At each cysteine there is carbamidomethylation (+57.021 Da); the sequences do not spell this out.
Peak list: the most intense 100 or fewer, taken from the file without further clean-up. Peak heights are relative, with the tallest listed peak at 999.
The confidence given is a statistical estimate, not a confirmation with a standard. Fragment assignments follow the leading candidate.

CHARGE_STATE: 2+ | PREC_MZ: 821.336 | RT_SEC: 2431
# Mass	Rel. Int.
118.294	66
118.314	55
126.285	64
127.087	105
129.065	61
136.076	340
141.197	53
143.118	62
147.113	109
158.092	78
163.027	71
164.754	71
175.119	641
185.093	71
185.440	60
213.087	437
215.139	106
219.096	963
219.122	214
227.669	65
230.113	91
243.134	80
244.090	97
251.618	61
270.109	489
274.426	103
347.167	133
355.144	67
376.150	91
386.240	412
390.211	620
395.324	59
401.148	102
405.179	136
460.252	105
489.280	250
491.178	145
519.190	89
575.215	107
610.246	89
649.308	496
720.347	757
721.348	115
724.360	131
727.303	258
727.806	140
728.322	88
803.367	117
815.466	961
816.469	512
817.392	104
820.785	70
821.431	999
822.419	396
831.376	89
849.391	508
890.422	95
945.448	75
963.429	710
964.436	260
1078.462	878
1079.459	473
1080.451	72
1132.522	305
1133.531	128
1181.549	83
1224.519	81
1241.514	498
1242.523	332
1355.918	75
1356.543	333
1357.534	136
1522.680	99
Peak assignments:
136.076,immonium Y
158.092,y1-NH3
175.119,y1
185.093,PD-CO internal
213.087,PD internal
244.090,NE internal
270.109,GPD internal
376.150,PDY internal
390.211,y3
401.148,b4
489.280,y4
491.178,PDYD internal
649.308,y5
720.347,y6
721.348,y6 isotope
727.303,y12 2+
727.806,y12 2+ isotope
831.376,y7-H2O
849.391,y7
963.429,y8
964.436,y8 isotope
1078.462,y9
1079.459,y9 isotope
1241.514,y10
1242.523,y10 isotope
1356.543,y11
Peptide: MGPDYDNEACVSQR
Assignment confidence: 99%
Theoretical neutral mass: 1640.6559 Da
Explained intensity: 53%
Bond coverage: 11 of 13
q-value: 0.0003
Neutral mass: 1640.657 Da

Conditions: organism=Drosophila melanogaster. Recorded for this sample: material: flight muscle. Digest: trypsin. Acquisition: HCD on Q Exactive HF.